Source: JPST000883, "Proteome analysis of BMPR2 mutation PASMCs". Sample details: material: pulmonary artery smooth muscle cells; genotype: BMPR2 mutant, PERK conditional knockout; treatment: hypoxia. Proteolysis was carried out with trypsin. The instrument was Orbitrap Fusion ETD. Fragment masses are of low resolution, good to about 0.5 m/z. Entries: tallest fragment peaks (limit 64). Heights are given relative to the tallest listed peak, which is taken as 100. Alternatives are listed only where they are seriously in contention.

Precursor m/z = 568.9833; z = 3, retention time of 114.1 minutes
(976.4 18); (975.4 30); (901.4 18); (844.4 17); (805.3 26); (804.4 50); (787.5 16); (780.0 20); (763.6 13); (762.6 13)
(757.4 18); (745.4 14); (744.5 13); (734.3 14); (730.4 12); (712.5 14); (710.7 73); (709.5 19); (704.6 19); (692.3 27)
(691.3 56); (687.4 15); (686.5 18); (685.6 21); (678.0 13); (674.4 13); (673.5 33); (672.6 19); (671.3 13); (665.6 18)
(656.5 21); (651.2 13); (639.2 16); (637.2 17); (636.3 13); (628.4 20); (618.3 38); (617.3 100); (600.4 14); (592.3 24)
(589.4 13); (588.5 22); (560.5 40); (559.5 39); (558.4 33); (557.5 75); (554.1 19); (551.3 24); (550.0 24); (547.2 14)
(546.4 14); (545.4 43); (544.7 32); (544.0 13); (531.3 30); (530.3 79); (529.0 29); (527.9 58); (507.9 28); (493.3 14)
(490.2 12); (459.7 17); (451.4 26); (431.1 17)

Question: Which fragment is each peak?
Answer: y6 530.3; y7 +S 617.3; y8 +I 730.4; y10 +GG 844.4; y11 +G 901.4; y11 2+ 451.4; y12 2+ +I 507.9; y13 2+ +V 557.5; y15 2+ +VV 656.5; b5 592.3; b6 +V 691.3; b7 +I 804.4; b9 2+ +GG 459.7; b10 +G 975.4; b11 2+ +I 544.7; b12 2+ +S 588.5; b14 2+ +GL 673.5; b16 2+ +AA 744.5; b17 2+ +A 780.0; y9 or y17 2+ 787.5; y6 13C 531.3; y7 13C 618.3; b6 13C 692.3; b7 13C 805.3; b10 13C 976.4

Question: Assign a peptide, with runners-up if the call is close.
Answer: MFDVVVIGGGISGLAAAK
Probability correct: 0.99